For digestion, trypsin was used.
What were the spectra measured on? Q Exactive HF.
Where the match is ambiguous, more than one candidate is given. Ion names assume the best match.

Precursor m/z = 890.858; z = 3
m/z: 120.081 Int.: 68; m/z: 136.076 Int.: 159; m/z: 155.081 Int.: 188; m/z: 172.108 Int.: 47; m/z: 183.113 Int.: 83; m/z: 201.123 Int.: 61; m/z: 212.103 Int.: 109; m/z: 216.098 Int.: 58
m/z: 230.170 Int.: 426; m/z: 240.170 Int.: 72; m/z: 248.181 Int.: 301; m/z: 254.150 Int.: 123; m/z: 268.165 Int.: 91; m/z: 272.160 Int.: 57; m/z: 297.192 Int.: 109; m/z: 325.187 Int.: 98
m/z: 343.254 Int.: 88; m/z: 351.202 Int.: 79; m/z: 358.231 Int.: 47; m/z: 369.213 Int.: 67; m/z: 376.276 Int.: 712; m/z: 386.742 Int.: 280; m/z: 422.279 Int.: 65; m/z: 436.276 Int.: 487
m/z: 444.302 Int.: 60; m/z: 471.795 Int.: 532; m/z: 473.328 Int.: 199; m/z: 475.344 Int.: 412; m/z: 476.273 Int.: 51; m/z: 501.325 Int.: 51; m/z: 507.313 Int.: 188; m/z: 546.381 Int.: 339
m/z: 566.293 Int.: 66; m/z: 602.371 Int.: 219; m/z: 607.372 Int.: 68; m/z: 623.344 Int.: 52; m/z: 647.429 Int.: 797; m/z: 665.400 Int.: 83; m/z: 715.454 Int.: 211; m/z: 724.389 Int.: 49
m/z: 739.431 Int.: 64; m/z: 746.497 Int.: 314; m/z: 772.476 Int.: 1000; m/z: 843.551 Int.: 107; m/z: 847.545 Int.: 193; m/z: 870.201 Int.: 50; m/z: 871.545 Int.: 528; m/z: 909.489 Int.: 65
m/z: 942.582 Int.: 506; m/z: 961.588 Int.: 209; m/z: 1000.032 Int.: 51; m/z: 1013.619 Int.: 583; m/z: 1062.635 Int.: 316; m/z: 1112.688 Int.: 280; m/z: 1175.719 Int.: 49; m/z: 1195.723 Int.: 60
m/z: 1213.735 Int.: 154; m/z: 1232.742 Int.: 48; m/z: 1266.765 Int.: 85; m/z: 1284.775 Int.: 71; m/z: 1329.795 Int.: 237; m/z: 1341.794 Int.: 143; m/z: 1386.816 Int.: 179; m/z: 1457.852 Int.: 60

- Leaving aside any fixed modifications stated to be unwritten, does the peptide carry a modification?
  Yes, it bears a TMT 6/10/11-plex tag on the N-terminus and a TMT 6/10/11-plex tag on K24.

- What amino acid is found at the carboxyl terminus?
  Lysine (K)

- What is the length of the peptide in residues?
  Peptide length = 24 residues.

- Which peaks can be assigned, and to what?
  y1	376.276
y2	475.344
y3	546.381
y4	647.429
y5	746.497
y6	847.545
y7	961.588
y8	1062.635
y9	1175.719
y10	1232.742
y11	1329.795
y11++	665.400
y12	1386.816
y13	1457.852
b1	343.254
b2	444.302
b3	501.325
b4	602.371
b5	715.454
b6	772.476
b7	871.545
b8	942.582
b9	1013.619
b10	1112.688
b11	1213.735
b12	1284.775
b13	1341.794
b11-H2O	1195.723
b12-H2O	1266.765
a3	473.328
a7	843.551
int(GP)	155.081
int(VT-H2O)	183.113
int(VT)	201.123
int(GPG)	212.103
int(TN)	216.098
int(GTL-H2O)	254.150
int(PGL)	268.165
int(GTL)	272.160
int(GPGL)	325.187
int(PGLT)	369.213
intact tag	230.170

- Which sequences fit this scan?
  [TMT6plex]-LTGTLGVAAVTAGPGLTNTVTAVK[TMT6plex] (0.99)

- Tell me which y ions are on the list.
  y1, y2, y3, y4, y5, y6, y7, y8, y9, y10, y11, y12 and y13.